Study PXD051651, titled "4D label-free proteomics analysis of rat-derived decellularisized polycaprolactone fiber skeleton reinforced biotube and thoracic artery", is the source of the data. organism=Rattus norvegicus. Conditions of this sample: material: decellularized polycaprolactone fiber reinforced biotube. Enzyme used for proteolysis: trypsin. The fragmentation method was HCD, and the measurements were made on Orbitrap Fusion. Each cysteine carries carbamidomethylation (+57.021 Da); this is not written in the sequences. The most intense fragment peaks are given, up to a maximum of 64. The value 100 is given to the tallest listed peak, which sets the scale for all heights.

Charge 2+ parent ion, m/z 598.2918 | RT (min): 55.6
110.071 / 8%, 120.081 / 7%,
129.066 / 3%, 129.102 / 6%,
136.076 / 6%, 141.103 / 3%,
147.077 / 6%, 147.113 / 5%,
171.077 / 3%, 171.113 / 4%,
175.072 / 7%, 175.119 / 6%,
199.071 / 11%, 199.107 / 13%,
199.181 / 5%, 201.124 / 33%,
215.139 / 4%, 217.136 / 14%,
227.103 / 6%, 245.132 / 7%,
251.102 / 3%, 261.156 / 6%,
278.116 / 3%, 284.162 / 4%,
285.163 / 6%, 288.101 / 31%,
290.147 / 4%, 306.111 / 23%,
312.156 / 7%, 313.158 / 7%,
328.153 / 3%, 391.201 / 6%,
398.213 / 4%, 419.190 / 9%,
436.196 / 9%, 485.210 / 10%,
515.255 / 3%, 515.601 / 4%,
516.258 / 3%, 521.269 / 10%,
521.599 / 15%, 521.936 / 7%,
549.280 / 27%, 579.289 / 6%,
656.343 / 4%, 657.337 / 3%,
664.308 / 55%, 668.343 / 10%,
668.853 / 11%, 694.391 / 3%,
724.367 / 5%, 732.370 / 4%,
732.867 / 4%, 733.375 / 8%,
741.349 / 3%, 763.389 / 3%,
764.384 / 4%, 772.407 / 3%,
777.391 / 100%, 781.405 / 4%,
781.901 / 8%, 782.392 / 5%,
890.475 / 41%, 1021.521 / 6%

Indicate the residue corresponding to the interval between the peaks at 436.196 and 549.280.
Subtraction gives 113.084, which matches the residue mass of leucine or isoleucine (L/I) (113.084).

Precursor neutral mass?
1194.569 Da, which is the difference m/z − 1.00728 multiplied by 2.

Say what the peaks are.
147.077 is a(2), 175.072 is b(2), 175.119 is y(1), 217.136 is int. MI-CO, 245.132 is int. MI, 278.116 is a(3), 288.101 is b(3)-H2O, 306.111 is b(3), 436.196 is y(3), 549.280 is y(4), 664.308 is y(5), 777.391 is y(6), 890.475 is y(7), 1021.521 is y(8)

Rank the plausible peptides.
SSMILDICTR [almost certain]

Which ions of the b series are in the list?
b2 and b3.

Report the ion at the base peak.
m/z 777.391 is identified as y(6), representing the last 6 residues (LDICTR), charge 1+.